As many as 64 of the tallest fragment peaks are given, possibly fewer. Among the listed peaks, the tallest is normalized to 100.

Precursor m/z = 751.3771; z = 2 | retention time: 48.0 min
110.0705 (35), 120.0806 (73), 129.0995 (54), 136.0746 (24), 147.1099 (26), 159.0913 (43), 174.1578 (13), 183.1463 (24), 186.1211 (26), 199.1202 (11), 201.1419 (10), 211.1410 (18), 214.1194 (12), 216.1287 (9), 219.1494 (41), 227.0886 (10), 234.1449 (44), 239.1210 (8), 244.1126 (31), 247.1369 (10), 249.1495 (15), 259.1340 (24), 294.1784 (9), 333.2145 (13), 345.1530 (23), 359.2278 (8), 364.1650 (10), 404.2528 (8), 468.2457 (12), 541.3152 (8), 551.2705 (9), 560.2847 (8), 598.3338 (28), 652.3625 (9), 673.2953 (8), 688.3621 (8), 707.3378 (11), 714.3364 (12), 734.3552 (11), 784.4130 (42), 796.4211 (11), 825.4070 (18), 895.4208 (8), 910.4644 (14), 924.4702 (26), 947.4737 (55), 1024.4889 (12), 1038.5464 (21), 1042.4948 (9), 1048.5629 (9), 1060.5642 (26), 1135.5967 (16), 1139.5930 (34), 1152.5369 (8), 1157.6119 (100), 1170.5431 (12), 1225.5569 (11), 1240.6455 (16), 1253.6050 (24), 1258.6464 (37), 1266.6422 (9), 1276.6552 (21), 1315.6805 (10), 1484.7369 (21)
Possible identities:
1. WGTPLYWGHAVSK	90%
Calculated mass: 1500.7514 Da; Precursor mass error: -7.8 ppm; Matched intensity: 46%; Backbone bonds with an ion: 12 of 12; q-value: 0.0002
Marked peaks: imm H = 110.07, imm Y = 136.07, y1 = 147.11, imm W = 159.09, y2 = 234.14, b2 = 244.11, y3 = 333.21, b3 = 345.15, y4 = 404.25, y5 = 541.32, PLYW internal = 560.28, y6 = 598.33, y7 = 784.41, y8 = 947.47, y9 = 1060.56, y10-H2O = 1139.59, y10 = 1157.61, y11-H2O = 1240.65, y11 = 1258.65, y12 = 1315.68

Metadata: Protease for the digest: trypsin.